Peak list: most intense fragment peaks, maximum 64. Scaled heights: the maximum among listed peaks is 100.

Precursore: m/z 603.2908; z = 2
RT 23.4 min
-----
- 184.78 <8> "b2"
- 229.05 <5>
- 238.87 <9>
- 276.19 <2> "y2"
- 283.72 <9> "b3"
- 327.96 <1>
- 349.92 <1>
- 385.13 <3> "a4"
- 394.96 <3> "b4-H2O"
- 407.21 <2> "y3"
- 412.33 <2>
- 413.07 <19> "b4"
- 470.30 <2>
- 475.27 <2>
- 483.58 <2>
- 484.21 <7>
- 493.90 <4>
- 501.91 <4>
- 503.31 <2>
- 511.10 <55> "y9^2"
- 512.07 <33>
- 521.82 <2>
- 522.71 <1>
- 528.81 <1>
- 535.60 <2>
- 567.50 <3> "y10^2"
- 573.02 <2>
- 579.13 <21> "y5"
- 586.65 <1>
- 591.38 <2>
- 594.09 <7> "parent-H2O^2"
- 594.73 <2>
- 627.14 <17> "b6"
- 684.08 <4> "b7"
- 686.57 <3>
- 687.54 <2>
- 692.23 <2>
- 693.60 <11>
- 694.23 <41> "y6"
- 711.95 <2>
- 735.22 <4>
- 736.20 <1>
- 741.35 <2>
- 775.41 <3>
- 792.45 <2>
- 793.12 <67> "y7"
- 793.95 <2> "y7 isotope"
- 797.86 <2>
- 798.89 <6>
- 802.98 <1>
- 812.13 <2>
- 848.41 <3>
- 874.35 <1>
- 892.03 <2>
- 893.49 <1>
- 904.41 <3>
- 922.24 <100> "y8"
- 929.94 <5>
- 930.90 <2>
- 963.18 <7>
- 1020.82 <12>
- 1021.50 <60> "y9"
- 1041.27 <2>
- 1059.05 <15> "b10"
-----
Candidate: ALVEVDGDMEK - 0.99
Modified residues: none
Theoretical neutral mass: 1204.5646 Da
Precursor error: +2.1 ppm
Share of listed intensity explained: 72%
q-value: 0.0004
Protein match: Elongation factor Ts (tsf, A0A2T5IK99)
Species: Trichococcus patagoniensis
Precursor neutral mass: 1204.567 Da

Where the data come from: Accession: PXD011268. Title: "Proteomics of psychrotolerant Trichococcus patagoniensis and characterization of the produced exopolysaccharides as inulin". The sample material stems from Trichococcus patagoniensis. The sample: strain: DSM 18806T; material: cells; treatment: growth at 30 °C; extract: French press lysate, in-gel tryptic digest; fraction: gel slice c. The digest was prepared with trypsin. Instrument: LTQ Orbitrap, CID. Fragment tolerance: 0.5 m/z.